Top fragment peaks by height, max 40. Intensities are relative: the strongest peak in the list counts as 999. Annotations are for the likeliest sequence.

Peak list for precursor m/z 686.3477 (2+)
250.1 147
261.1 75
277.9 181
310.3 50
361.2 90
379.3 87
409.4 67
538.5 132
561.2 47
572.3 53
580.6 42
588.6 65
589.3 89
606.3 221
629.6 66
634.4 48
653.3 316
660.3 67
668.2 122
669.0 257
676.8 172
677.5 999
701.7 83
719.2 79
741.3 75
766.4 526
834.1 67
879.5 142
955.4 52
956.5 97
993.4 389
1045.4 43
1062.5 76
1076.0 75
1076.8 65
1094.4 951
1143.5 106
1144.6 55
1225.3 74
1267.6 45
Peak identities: y(2) +YK at 310.3; y(3) +V at 409.4; y(4) +E at 538.5; y(5) +D at 653.3; y(6) +I at 766.4; y(7) +L at 879.5; y(8) +N at 993.4; y(9) +T at 1094.4; y(10)^2 +Y at 629.6; b(2) +NY at 277.9; b(3) +T at 379.3; b(5) +NL at 606.3; b(6) +I at 719.2; b(9) +DEV at 1062.5; b(10) +Y at 1225.3; b(2)-NH3 at 261.1; b(3)-H2O at 361.2; b(5)-NH3 at 589.3; b(9)-NH3 at 1045.4; a(2) at 250.1; precursor-H2O^2 at 677.5
Best candidate: NYTNLIDEVYK - 99%
Modifications: none
Chemical formula: C62H94N14O21
Calculated monoisotopic mass: 1370.6718 Da
Error: +6.6 ppm
Bonds covered: 10 of 10
Taxon: Anaerotignum neopropionicum
Measured neutral mass: 1370.681 Da
Order not fixed by the main ion series: none

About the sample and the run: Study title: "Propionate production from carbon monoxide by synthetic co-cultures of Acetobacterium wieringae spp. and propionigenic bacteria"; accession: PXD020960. Species listed for the study: Acetobacterium wieringae and Anaerotignum neopropionicum DSM 3847. Experimental condition: strain: Acetobacterium wieringae strain JM + Anaerotignum neopropionicum DSM 3847; material: cell pellet; treatment: carbon monoxide with 20 mM acetate; medium: basal medium with 1 mM formate, 0.1 g/L yeast extract, 20 mM acetate, CO/N2/CO2 (50:30:20) headspace; time: day 15; extract: SDS lysate, in-gel trypsin digest; fraction: gel slice 3. The proteins were cleaved with trypsin. Instrument and fragmentation method: LTQ Orbitrap, CID. Fragment m/z values are accurate only to about 0.5.